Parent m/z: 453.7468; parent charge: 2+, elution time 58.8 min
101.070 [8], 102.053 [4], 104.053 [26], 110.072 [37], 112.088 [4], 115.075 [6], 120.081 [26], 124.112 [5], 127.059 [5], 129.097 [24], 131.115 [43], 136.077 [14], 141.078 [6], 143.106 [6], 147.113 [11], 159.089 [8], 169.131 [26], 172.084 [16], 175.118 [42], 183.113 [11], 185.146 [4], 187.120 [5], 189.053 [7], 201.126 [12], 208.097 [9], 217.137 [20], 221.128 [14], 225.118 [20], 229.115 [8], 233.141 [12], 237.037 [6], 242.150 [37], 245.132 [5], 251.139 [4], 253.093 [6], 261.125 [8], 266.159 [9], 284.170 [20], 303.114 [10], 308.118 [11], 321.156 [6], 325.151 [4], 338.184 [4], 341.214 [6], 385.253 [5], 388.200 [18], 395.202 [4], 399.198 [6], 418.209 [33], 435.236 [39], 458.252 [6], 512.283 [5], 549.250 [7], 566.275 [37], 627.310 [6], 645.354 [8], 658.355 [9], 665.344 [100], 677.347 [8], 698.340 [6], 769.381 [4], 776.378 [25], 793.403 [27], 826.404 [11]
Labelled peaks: Imm-Q 101.070; Imm-M 104.053; Imm-R-NH3 112.088; Imm-Y 136.077; y1 175.118; b2 242.150; int. PY 261.125; y2-NH3 321.156; y2 338.184; y3-NH3 418.209; y3 435.236; y4-NH3 549.250; y4 566.275; y5 665.344; y6-NH3 776.378; y6 793.403
Top hit: IQVMPYR
Probability: 99%
Formula: C41H67N11O10S
Theoretical neutral mass: 905.4793 Da
Share of listed intensity explained: 44%
Cleavages seen: 6 of 6
From protein: Xaa-Pro aminopeptidase 1 (XPNPEP1, A0A8V0ZD89)
Position in protein: 263-269
Observed mass: 905.479 Da
Residues the ladder does not order: none

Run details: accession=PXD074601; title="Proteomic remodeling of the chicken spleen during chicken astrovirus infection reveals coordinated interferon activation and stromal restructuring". organism=Gallus gallus. Protein cleavage by trypsin. Acquisition was done on Q Exactive.